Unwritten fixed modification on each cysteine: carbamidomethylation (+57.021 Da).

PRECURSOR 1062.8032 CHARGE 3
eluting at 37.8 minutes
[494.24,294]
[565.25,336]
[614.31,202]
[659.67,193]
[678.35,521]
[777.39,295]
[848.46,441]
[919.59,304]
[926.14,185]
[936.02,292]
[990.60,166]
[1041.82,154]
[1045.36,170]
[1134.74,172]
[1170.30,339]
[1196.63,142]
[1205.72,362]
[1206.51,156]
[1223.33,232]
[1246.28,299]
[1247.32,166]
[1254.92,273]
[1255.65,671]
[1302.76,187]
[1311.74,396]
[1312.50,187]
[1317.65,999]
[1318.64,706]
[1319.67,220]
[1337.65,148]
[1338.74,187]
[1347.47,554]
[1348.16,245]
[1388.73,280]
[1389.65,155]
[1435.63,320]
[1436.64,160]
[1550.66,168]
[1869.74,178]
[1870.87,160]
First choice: NSSHDYADFADLVDTM(ox)APETAAAVLAGM(ox)DR
Chance of being right: 0.90
PTMs: oxidation on M16 and oxidation on M28
Chemical formula: C133H204N36O51S2
Theoretical neutral mass: 3185.3918 Da
Precursor error: -1.3 ppm
Share of listed intensity explained: 76%
Cleavages seen: 13 of 29
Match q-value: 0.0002
Protein: Heme uptake protein MmpL11 (mmpL11, P9WJT9)
Protein positions: 877-906
Organism: Mycobacterium tuberculosis
Measured neutral mass: 3185.388 Da
Fragment assignments: 494.24 = y(4), 565.25 = y(5), 678.35 = y(6), 777.39 = y(7), 848.46 = y(8), 919.59 = y(9), 990.60 = y(10), 1317.65 = y(13), 1388.73 = y(14), 926.14 = y(18)²⁺, 1223.33 = b(11), 1435.63 = b(13), 1550.66 = b(14), 1869.74 = b(17), 1134.74 = b(21)²⁺, 1170.30 = b(22)²⁺, 1205.72 = b(23)²⁺, 1254.92 = b(24)²⁺, 1311.74 = b(25)²⁺, 1347.47 = b(26)²⁺, 1196.63 = b(23)-H2O²⁺, 1246.28 = b(24)-H2O²⁺, 1302.76 = b(25)-H2O²⁺, 659.67 = y(13)²⁺ or b(12)-H2O²⁺, 1318.64 = y(13) iso1, 1389.65 = y(14) iso1, 1436.64 = b(13) iso1, 1870.87 = b(17) iso1

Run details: The sample is from Mycobacterium tuberculosis variant bovis BCG. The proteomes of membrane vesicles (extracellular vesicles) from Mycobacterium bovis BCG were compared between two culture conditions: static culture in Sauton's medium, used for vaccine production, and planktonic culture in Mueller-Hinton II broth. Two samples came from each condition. Conditions of this sample: strain: BCG; material: membrane vesicles; extract: SDS-PAGE in-gel tryptic digest. Protein digestion was performed with trypsin. Data acquired on LTQ Orbitrap Velos Pro. Expect fragment mass errors of up to 0.5 m/z.